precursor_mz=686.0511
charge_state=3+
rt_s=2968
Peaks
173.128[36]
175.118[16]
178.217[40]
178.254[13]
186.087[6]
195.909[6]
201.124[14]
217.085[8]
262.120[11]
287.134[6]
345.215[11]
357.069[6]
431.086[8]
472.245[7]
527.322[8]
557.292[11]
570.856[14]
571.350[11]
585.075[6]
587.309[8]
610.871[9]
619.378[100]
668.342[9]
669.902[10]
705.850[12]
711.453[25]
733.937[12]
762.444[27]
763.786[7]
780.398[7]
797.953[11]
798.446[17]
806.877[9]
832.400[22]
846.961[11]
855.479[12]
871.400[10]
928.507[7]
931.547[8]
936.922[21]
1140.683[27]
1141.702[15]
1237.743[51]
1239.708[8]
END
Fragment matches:
  175.118 y1 +R
  711.453 y6
  1140.683 y10
  570.856 y10(2+)
  1237.743 y11 +P
  619.378 y11(2+)
  669.902 y12(2+) +T
  733.937 y14(2+) +GA
  762.444 y15(2+) +G
  797.953 y16(2+) +A
  928.507 y18(2+) +FN
  201.124 b2 +SL
  610.871 y11-17(2+)
  173.128 a2
  186.087 NA internal
  262.120 FN internal
  287.134 GGAT internal
Call: SLFNAGGATPPGFKPINVLR [90%]
PTMs: none; Theoretical neutral mass: 2055.1265 Da; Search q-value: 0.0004; Order not shown by the fragments: S1-L2, F3-N4, G7-A8, P11-K14, P15-L19

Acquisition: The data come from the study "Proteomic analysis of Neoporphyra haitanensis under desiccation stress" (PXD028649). The sample analysed here came from Pyropia haitanensis. The study asks how the intertidal red alga Neoporphyra haitanensis responds at the protein level to desiccation and rehydration cycling. Thalli were air-dried to set relative water contents and then rehydrated. These runs compare fully hydrated thalli with thalli dried to 5% relative water content, using label-free proteomics. The sample: material: thalli; treatment: hydrated (control). The peptides result from digestion with trypsin. Data were collected with HCD fragmentation on Orbitrap Fusion Lumos.